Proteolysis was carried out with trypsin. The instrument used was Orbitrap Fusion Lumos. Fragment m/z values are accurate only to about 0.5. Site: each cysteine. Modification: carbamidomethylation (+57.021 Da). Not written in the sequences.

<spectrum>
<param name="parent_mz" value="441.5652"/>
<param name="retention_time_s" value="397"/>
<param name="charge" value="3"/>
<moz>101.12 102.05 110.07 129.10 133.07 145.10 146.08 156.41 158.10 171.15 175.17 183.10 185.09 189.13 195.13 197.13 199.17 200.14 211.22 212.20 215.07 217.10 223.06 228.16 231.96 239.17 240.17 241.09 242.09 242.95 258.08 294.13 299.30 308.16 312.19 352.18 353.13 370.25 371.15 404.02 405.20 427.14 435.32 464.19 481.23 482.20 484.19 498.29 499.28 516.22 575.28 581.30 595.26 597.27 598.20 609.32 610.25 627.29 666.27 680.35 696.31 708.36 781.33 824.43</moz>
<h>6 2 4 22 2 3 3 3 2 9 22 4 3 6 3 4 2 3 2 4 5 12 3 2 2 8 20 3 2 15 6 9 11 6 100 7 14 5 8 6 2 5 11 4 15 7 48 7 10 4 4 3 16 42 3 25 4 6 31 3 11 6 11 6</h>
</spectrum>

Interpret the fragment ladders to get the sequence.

The precursor ion at m/z 441.5652 carries charge 3+, so its neutral mass is 1321.674 Da.

y series (read from the C-terminus; start 19.018, water plus a proton):
y1 175.17: +156.15 = R
y2 312.19: +137.02 = H
y3 427.14: +114.95 = D
y4 484.19: +57.05 = G
y5 597.27: +113.08 = L/I
y6 696.31: +99.04 = V
y7 824.43: +128.12 = K/Q
Delta (MH+ - last y): 498.25 = a gap (residues unknown)

The b ions, taken from the N-terminus, build up from a proton (1.007):
b? 370.25: +369.24 = a gap (residues unknown)
b? 499.28: +129.03 = E
b? 627.29: +128.01 = K/Q

Combined: (369.24 Da)E(K/Q)VLGDHR. These steps give only the mass of each gap. L is written for L/I.

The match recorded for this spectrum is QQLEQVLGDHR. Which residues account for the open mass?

369.24: QQL, 369.201 by calculation
Total: 1321.674 Da calculated, 1321.674 Da from the precursor.

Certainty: 99%
Marked peaks:
mz,ion
312.19,y2
484.19,y4
597.27,y5
609.32,b5-H2O
129.10,b2(2+)
175.17,y1
240.17,b2-NH3
481.23,b4-H2O
353.13,b3-NH3
696.31,y6
299.30,y5(2+)
499.28,b4
294.13,y2-H2O
239.17,b2-H2O
352.18,b3-H2O
101.12,a1
708.36,b6-H2O
824.43,y7
627.29,b5
370.25,b3
427.14,y3
110.07,imm(H)
598.20,y5 iso1
158.10,y1-NH3